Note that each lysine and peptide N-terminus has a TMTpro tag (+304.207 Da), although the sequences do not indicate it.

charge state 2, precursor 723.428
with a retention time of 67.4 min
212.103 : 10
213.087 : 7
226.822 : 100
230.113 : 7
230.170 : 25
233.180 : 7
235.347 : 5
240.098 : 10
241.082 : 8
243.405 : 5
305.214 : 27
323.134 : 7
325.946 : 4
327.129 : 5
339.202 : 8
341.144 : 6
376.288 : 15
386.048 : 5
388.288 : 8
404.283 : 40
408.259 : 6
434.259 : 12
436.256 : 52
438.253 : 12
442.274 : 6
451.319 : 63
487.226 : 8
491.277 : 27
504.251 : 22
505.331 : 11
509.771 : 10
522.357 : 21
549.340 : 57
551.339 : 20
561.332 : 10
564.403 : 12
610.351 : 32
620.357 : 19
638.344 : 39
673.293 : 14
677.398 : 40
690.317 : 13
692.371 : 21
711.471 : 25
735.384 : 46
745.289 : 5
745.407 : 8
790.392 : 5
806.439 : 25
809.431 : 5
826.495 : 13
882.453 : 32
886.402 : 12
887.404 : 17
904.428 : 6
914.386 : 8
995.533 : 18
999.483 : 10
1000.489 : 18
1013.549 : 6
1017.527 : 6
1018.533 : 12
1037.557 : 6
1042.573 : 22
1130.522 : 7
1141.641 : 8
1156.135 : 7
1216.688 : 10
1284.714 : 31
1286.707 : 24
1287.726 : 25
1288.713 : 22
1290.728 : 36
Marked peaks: 451.319 y1 | 564.403 y2 | 711.471 y3 | 826.495 y4 | 1042.573 y6 | 404.283 b1 | 505.331 b2 | 620.357 b3 | 735.384 b4 | 882.453 b5 | 995.533 b6 | 376.288 a1 | 305.214 intact tag
Hits:
1) VTDDFIK, probability 99%
PTMs: only the fixed ones; Calculated monoisotopic mass: 1444.8423 Da; Matched intensity: 26%; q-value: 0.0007; Organism: Bdellovibrio bacteriovorus; Order taken from the database: none

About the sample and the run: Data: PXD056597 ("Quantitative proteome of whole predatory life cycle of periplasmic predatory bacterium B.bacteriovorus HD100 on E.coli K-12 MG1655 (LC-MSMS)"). Sample species: Bdellovibrio bacteriovorus HD100. Experimental condition: strain: HD100 and K-12 MG1655; material: cell pellet; genotype: wild type; medium: Ca/HEPES buffer. Proteolysis: trypsin. Tandem mass spectra were obtained on Orbitrap Fusion Lumos.